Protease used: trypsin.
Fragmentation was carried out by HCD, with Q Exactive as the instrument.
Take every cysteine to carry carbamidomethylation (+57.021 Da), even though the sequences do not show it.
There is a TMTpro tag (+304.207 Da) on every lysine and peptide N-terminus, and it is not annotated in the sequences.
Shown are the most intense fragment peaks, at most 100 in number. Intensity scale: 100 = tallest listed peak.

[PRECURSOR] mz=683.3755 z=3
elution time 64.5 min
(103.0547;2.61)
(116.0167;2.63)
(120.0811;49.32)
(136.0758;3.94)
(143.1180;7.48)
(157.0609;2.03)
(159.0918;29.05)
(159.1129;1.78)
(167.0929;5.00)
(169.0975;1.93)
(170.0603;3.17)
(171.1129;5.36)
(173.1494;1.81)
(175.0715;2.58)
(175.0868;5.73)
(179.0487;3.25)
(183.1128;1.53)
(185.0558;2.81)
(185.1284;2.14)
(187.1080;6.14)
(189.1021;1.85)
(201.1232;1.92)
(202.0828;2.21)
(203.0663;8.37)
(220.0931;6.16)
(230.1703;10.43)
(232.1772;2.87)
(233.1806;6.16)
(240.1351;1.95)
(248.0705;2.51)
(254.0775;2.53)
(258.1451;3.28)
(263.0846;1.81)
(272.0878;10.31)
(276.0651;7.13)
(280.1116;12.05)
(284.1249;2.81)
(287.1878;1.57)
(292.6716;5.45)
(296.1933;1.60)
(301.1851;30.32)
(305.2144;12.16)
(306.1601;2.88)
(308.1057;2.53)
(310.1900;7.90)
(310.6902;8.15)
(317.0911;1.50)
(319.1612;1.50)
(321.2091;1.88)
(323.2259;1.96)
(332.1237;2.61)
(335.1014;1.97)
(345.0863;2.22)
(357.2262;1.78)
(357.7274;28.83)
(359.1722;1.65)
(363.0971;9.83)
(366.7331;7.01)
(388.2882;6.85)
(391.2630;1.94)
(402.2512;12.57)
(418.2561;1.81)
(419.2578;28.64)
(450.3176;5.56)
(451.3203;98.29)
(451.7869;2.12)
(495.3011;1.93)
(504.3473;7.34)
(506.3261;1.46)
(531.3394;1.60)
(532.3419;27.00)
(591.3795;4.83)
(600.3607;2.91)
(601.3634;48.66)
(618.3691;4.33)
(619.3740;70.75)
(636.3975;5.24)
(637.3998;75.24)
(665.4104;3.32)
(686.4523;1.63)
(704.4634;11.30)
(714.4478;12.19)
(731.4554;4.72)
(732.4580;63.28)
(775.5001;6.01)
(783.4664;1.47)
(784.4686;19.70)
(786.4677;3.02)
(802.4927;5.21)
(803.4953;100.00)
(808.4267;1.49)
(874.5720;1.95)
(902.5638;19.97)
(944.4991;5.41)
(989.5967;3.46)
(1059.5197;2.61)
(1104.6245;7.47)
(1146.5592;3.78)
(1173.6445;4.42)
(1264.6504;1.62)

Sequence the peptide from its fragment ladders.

In neutral form, the 3+ precursor at m/z 683.3755 has a mass of 2047.105 Da.

Stepping through the y ions from the C-terminus, beginning from water plus a proton (19.018):
y1 451.3203: +432.3025 = K(+304.21)
y2 637.3998: +186.0795 = W
y3 784.4686: +147.0688 = F
y4 944.4991: +160.0305 = C(+57.02)
y5 1059.5197: +115.0206 = D
y6 1146.5592: +87.0395 = S
Remainder from the last y ion to MH+: 901.55 = a gap (residues unknown)

b ions read from the N-terminal end; the starting point is a proton (1.007):
b1 419.2578: +418.2505 = N with the terminal +304.21
b2 532.3419: +113.0841 = L/I
b3 619.3740: +87.0321 = S
b4 732.4580: +113.0840 = L/I
b5 803.4953: +71.0373 = A
b6 902.5638: +99.0685 = V
b7 989.5967: +87.0329 = S
b8 1104.6245: +115.0278 = D
b9 1264.6504: +160.0259 = C(+57.02)
Delta mass, final b ion to full peptide (MH+ minus water): 765.45 = a gap (residues unknown)

The matching sequence is NLSLAVSDCFWK, which has a calculated mass of 2047.106 Da. The steps do not tell L from I, so the letters chosen there are not shown by the ladders.

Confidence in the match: near certain
Assignments:
803.4953 → b5+
451.3203 → y1+
637.3998 → y2+
619.3740 → b3+
732.4580 → b4+
120.0811 → F immonium
601.3634 → b3-H2O+
159.0918 → W immonium
419.2578 → b1+
532.3419 → b2+
902.5638 → b6+
784.4686 → y3+
714.4478 → b4-H2O+
305.2144 → cleaved tag
280.1116 → internal-CF-CO
704.4634 → a4+
363.0971 → internal-SDC
203.0663 → internal-SD
310.6902 → y2-NH3++
143.1180 → internal-AV-CO
1104.6245 → b8+
504.3473 → a2+
276.0651 → internal-DC
187.1080 → internal-VS
775.5001 → a5+
944.4991 → y4+
171.1129 → internal-AV
591.3795 → a3+
1146.5592 → y6+
989.5967 → b7+
258.1451 → internal-AVS
786.4677 → b5-NH3+
185.0558 → internal-SD-H2O
1059.5197 → y5+
175.0715 → internal-SD-CO
308.1057 → internal-CF
248.0705 → internal-DC-CO
345.0863 → internal-SDC-H2O
185.1284 → internal-LA
874.5720 → a6+
240.1351 → internal-AVS-H2O
391.2630 → a1+
169.0975 → internal-VS-H2O
201.1232 → internal-LS
159.1129 → internal-VS-CO
1264.6504 → b9+
183.1128 → internal-LS-H2O